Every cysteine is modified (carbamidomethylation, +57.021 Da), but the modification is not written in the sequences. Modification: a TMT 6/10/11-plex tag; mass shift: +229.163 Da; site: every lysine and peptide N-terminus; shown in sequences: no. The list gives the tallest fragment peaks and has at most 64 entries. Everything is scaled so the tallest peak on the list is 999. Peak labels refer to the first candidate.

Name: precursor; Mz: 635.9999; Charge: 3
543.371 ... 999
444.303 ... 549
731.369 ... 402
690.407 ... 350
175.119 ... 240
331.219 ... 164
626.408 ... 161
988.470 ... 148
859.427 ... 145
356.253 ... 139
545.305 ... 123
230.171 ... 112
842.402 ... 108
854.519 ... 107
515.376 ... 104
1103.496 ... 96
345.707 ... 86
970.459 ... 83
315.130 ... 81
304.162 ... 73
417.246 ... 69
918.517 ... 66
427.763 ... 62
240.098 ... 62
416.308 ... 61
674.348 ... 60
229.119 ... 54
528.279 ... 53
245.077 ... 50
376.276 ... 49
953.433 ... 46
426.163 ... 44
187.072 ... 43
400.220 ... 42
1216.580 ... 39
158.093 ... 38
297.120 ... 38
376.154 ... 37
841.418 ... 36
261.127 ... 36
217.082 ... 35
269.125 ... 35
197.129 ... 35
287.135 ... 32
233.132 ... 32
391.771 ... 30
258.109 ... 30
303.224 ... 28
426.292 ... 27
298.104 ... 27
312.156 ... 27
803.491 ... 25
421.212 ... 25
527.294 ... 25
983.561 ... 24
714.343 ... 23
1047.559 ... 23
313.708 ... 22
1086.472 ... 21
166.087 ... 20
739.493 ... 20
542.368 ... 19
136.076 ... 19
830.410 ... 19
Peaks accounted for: 175.119 y(1) +R, 304.162 y(2) +E, 417.246 y(3) +L, 545.305 y(4) +Q, 674.348 y(5) +E, 731.369 y(6) +G, 859.427 y(7) +Q, 988.470 y(8) +E, 1103.496 y(9) +D, 1216.580 y(10) +L, 331.219 b(1) +T, 444.303 b(2) +L, 543.371 b(3) +V, 690.407 b(4) +M[Oxidation], 803.491 b(5) +L, 918.517 b(6) +D, 1047.559 b(7) +E, 158.093 y(1)-NH3, 287.135 y(2)-NH3, 400.220 y(3)-NH3, 527.294 y(4)-H2O, 528.279 y(4)-NH3, 714.343 y(6)-NH3, 841.418 y(7)-H2O, 842.402 y(7)-NH3, 421.212 y(7)-H2O(2+), 970.459 y(8)-H2O, 1086.472 y(9)-NH3, 426.292 b(2)-H2O, 626.408 b(4)-CH4SO, 739.493 b(5)-CH4SO, 854.519 b(6)-CH4SO, 983.561 b(7)-CH4SO, 303.224 a(1), 416.308 a(2), 515.376 a(3), 187.072 internal GE, 217.082 internal DE-CO, 229.119 internal LD, 233.132 internal M[Oxidation]L-CO, 240.098 internal EQ-H2O, 245.077 internal DE, 258.109 internal EQ, 261.127 internal M[Oxidation]L, 297.120 internal EQG-H2O, 315.130 internal EQG, 376.154 internal M[Oxidation]LD, 230.171 intact tag
Call: TLVM[Oxidation]LDEQGEQLER
How sure: almost certain, 99%
Modifications: oxidation on M4
Theoretical neutral mass: 1904.9716 Da
Precursor error: +3.3 ppm
Matched intensity: 88%
Bonds covered: 13 of 13
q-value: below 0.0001
Protein's organism: Mus musculus

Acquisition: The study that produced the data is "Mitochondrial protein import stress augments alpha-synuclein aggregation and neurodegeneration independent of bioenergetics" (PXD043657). Sample source (organism): Mus musculus. Protease: trypsin. The instrument was Orbitrap Fusion Lumos.